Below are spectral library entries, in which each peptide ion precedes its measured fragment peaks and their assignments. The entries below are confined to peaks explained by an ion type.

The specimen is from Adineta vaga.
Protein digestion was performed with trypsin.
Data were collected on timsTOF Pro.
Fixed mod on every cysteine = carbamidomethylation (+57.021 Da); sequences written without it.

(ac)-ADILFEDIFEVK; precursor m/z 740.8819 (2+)
```
#1 229.084, int 4 "b2"
#2 277.118, int 4 "int. FE"
#3 314.172, int 31 "a3"
#4 342.167, int 73 "b3"
#5 357.216, int 5 "y3-H2O"
#6 375.224, int 9 "y3"
#7 376.190, int 6 "int. DIF"
#8 390.205, int 3 "int. LFE"
#9 392.148, int 9 "int. FED"
#10 455.250, int 45 "b4"
#11 505.228, int 13 "int. LFED"
#12 522.294, int 28 "y4"
#13 602.319, int 14 "b5"
#14 635.378, int 18 "y5"
#15 731.358, int 6 "b6"
#16 750.404, int 29 "y6"
#17 846.384, int 3 "b7"
#18 861.438, int 6 "y7-H2O"
#19 879.445, int 60 "y7"
#20 1008.509, int 4 "y8-H2O"
#21 1026.514, int 100 "y8"
#22 1139.600, int 43 "y9"
```
Conf.: secure

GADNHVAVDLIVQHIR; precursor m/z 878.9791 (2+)
```
#1 425.260, int 9 "y3"
#2 467.203, int 27 "a5"
#3 478.166, int 10 "b5-NH3"
#4 495.196, int 100 "b5"
#5 553.322, int 23 "y4"
#6 566.265, int 50 "a6"
#7 594.265, int 88 "b6"
#8 637.307, int 8 "a7"
#9 652.393, int 24 "y5"
#10 665.302, int 81 "b7"
#11 700.408, int 12 "y12^2+"
#12 736.374, int 8 "a8"
#13 757.434, int 28 "y13^2+"
#14 764.372, int 39 "b8"
#15 765.468, int 24 "y6"
#16 850.469, int 9 "y15^2+"
#17 869.979, int 13 "prec-H2O^2+"
#18 870.462, int 61 "prec-NH3^2+"
#19 992.491, int 13 "b10"
#20 993.583, int 44 "y8"
#21 1092.654, int 32 "y9"
#22 1163.689, int 68 "y10"
#23 1164.688, int 70 "y10 isotope"
#24 1262.759, int 17 "y11"
```
Conf.: secure

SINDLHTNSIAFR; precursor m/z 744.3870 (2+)
```
#1 430.194, int 52 "b4"
#2 473.249, int 19 "y8^2+"
#3 529.793, int 17 "y9^2+"
#4 543.281, int 12 "b5"
#5 593.342, int 22 "y5"
#6 644.327, int 66 "y11^2+"
#7 680.335, int 46 "b6"
#8 707.382, int 46 "y6"
#9 735.380, int 43 "prec-H2O^2+"
#10 735.878, int 63 "prec-NH3^2+"
#11 781.379, int 14 "b7"
#12 808.433, int 100 "y7"
#13 945.490, int 98 "y8"
#14 1058.566, int 19 "y9"
#15 1173.599, int 13 "y10"
```
Conf.: secure

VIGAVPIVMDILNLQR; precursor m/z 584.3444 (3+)
```
#1 303.174, int 6 "y2"
#2 310.213, int 9 "int. VPI"
#3 341.220, int 19 "b4"
#4 412.291, int 16 "a5"
#5 416.262, int 9 "y3"
#6 440.290, int 29 "b5"
#7 513.278, int 7 "y4-NH3"
#8 530.308, int 64 "y4"
#9 537.341, int 13 "b6"
#10 556.283, int 30 "int. PIVMD"
#11 622.431, int 6 "a7"
#12 626.367, int 16 "y5-NH3"
#13 643.388, int 100 "y5"
#14 650.426, int 44 "b7"
#15 656.377, int 10 "y11^2+"
#16 749.498, int 11 "b8"
#17 756.476, int 35 "y6"
#18 854.466, int 8 "y7-NH3"
#19 871.501, int 68 "y7"
#20 995.566, int 10 "b10"
#21 1002.541, int 52 "y8"
#22 1101.602, int 16 "y9"
#23 1102.611, int 18 "y9 isotope"
```
Conf.: secure